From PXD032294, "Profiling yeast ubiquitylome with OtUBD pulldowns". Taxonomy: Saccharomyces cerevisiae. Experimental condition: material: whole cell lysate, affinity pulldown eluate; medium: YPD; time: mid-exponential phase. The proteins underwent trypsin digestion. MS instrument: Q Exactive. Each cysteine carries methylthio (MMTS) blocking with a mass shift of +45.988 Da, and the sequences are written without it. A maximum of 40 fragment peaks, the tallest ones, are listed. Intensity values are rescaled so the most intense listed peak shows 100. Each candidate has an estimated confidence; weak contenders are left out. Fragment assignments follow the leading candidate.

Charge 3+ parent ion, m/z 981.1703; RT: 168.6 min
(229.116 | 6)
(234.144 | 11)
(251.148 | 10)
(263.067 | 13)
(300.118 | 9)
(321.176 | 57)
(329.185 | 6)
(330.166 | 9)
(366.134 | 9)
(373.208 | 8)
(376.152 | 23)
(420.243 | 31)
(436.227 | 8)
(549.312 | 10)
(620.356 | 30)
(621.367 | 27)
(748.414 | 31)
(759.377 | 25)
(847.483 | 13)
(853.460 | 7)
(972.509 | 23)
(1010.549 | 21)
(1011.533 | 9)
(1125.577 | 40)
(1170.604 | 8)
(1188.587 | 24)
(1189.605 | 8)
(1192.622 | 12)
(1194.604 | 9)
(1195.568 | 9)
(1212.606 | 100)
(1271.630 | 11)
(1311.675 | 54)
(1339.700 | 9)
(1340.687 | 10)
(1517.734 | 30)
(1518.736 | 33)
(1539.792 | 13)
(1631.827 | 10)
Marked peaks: 234.144 = y2 +SK; 321.176 = y3 +S; 420.243 = y4 +V; 620.356 = y6 +SL; 748.414 = y7 +Q; 847.483 = y8 +V; 1010.549 = y9 +Y; 1125.577 = y10 +D; 1212.606 = y11 +S; 1311.675 = y12 +V; 1539.792 = y14 +DI; 251.148 = b2 +IH; 621.367 = b6; 972.509 = b9 +SYT; 1188.587 = b11 +SE; 1517.734 = b14 +TLD; 759.377 = b14++; 1194.604 = y11-H2O; 1195.568 = y11-NH3; 853.460 = b8-H2O; 1271.630 = b12-H2O; 229.116 = internal-LD; 330.166 = internal-TLD; 1518.736 = b14 M+1
Suggested sequence: IHLGTVSYTSETLDIVSDYVQSLVSSK
Estimated confidence: high
Formula: C130H209N31O46; Precursor error: -2.6 ppm; Explained intensity: 80%; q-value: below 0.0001; Protein: Phospholipid-transporting ATPase NEO1 (NEO1, P40527); Species: Saccharomyces cerevisiae; Measured neutral mass: 2940.489 Da